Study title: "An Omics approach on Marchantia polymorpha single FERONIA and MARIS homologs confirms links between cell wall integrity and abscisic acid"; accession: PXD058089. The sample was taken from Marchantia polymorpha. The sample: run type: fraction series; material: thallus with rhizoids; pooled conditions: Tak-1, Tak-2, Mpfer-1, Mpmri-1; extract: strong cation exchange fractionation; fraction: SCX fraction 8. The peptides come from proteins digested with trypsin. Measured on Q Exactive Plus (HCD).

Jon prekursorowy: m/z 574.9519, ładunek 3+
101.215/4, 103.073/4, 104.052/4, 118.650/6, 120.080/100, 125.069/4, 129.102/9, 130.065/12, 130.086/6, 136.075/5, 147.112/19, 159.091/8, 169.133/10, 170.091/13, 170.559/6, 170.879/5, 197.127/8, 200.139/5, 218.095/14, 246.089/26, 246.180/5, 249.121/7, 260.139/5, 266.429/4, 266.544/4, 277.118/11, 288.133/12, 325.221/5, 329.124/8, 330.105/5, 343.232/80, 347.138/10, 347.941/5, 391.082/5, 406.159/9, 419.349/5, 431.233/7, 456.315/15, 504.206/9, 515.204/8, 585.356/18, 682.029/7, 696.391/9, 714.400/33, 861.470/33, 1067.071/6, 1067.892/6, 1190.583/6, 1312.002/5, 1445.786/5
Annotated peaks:
- 147.112: y1
- 246.180: y2
- 343.232: y3
- 456.315: y4
- 585.356: y5
- 714.400: y6
- 861.470: y7
- 431.233: y7(2+)
- 246.089: b2
- 347.138: b3
- 129.102: y1-H2O
- 130.086: y1-NH3
- 325.221: y3-H2O
- 696.391: y6-H2O
- 329.124: b3-H2O
- 330.105: b3-NH3
- 515.204: b4-H2O
- 218.095: a2
- 169.133: PV-CO internal
- 197.127: PV internal
- 249.121: FE-CO internal
- 260.139: TW-CO internal
- 277.118: FE internal
- 288.133: TW internal
- 406.159: FEE internal
- 504.206: TWTD internal
- 104.052: immonium M
- 120.080: immonium F
- 159.091: immonium W
Best match: NMTWTDIFEEIPVK
Est. probability: 99%
Error: +0.2 ppm | Share of listed intensity explained: 80% | Bonds covered: 9 of 13 | Order not fixed by the main ion series: N1-M2, W4-I7